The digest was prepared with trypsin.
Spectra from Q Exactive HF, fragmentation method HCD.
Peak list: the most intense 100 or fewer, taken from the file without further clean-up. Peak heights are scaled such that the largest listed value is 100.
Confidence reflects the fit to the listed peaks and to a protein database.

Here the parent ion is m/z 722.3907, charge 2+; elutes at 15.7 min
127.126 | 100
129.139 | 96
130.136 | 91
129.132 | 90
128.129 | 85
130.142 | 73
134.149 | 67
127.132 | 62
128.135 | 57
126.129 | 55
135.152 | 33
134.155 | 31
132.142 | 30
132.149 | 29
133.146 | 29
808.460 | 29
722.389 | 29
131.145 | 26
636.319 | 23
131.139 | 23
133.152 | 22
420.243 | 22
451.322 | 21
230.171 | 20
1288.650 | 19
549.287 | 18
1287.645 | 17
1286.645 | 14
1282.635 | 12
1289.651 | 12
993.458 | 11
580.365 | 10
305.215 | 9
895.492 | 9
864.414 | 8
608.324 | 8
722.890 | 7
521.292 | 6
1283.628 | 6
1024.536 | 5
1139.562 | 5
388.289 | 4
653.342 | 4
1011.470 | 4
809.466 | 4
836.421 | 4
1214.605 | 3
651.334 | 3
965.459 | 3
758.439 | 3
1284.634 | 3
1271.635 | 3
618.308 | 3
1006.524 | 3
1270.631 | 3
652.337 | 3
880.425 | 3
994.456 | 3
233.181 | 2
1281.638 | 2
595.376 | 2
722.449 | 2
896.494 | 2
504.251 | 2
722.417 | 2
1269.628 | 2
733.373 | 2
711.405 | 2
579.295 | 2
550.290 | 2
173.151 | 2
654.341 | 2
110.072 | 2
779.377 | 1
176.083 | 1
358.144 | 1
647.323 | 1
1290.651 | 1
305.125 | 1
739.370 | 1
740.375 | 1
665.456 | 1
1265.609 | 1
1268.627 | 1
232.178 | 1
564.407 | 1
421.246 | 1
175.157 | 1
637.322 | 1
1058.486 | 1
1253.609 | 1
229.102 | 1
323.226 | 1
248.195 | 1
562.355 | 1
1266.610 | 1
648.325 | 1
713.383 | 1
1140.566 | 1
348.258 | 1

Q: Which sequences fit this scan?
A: (+304.21)-DESPMEK(+304.21) [firm]

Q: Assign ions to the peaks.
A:
451.322,y(1)
580.365,y(2)
711.405,y(3)
808.460,y(4)
895.492,y(5)
1024.536,y(6)
420.243,b(1)
549.287,b(2)
636.319,b(3)
733.373,b(4)
864.414,b(5)
993.458,b(6)
562.355,y(2)-H2O
1006.524,y(6)-H2O
618.308,b(3)-H2O
521.292,a(2)
608.324,a(3)
836.421,a(5)
965.459,a(6)
713.383,parent-H2O++
722.389,parent++
229.102,int PM
358.144,int PME
305.215,intact tag
126.129,reporter
127.126,reporter
127.132,reporter
128.129,reporter
128.135,reporter
129.132,reporter
129.139,reporter
130.136,reporter
130.142,reporter
131.139,reporter
131.145,reporter
132.142,reporter
132.149,reporter
133.146,reporter
133.152,reporter
134.149,reporter
134.155,reporter
135.152,reporter
421.246,b(1) isotope
550.290,b(2) isotope
637.322,b(3) isotope
722.890,parent++ isotope
809.466,y(4) isotope
896.494,y(5) isotope
994.456,b(6) isotope

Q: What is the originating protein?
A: Glycerol-3-phosphate acyltransferase 3 (Gpat3, Q8C0N2), residues 75 to 81.